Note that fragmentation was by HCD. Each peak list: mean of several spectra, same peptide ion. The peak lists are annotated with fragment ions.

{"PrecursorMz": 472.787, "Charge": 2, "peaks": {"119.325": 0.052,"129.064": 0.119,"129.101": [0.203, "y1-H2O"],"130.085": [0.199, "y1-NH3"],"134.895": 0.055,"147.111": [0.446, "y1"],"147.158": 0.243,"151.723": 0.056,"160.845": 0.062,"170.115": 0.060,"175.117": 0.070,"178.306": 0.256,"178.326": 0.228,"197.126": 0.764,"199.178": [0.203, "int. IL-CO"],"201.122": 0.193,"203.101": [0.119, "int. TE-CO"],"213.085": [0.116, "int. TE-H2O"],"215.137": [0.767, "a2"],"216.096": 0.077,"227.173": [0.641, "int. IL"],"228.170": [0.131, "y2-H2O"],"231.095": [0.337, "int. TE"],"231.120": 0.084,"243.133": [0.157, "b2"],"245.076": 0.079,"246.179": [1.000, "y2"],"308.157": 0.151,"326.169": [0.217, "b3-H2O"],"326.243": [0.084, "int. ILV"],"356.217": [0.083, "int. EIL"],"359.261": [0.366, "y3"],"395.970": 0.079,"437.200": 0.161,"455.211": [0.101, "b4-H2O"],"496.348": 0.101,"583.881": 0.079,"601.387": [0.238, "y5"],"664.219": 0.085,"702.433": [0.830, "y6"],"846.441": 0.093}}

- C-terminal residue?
  K, that is, lysine.

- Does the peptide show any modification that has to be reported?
  None to report.

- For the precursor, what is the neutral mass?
  M = (m/z − 1.00728) × 2 = 943.559 Da.

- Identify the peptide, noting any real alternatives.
    EITEILVK (confidence 0.99)